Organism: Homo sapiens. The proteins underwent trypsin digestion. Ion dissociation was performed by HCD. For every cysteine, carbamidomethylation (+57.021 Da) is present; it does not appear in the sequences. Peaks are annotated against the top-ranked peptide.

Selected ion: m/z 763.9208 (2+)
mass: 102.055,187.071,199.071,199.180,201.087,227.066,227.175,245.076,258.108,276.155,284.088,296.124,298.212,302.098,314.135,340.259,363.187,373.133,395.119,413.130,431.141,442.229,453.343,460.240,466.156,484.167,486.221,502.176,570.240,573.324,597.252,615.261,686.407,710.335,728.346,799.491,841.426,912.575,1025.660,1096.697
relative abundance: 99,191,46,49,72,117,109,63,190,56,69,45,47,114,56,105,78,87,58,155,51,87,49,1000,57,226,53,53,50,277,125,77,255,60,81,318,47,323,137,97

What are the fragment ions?
a1 = 102.055 | GE internal = 187.071 | LL-CO internal = 199.180 | EA internal = 201.087 | b2-H2O = 227.066 | LL internal = 227.175 | b2 = 245.076 | GEA internal = 258.108 | y2 = 276.155 | b3-H2O = 284.088 | PSE-H2O internal = 296.124 | ALL internal = 298.212 | b3 = 302.098 | PSE internal = 314.135 | LLI internal = 340.259 | y3 = 363.187 | DGEA internal = 373.133 | b4-H2O = 413.130 | b4 = 431.141 | y4-H2O = 442.229 | LLIL internal = 453.343 | y4 = 460.240 | b5-H2O = 484.167 | b5 = 502.176 | y5 = 573.324 | b6-H2O = 597.252 | b6 = 615.261 | y6 = 686.407 | b7-H2O = 710.335 | b7 = 728.346 | y7 = 799.491 | b8 = 841.426 | y8 = 912.575 | y9 = 1025.660 | y10 = 1096.697

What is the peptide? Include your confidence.
EDGEALLILLPSEK
Estimated confidence: near certain

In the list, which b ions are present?
b2, b3, b4, b5, b6, b7 and b8.

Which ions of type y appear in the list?
y2, y3, y4, y5, y6, y7, y8, y9 and y10.

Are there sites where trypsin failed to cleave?
No, none.

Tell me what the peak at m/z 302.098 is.
m/z 302.098 = b3; the first 3 residues (EDG), charge 1+.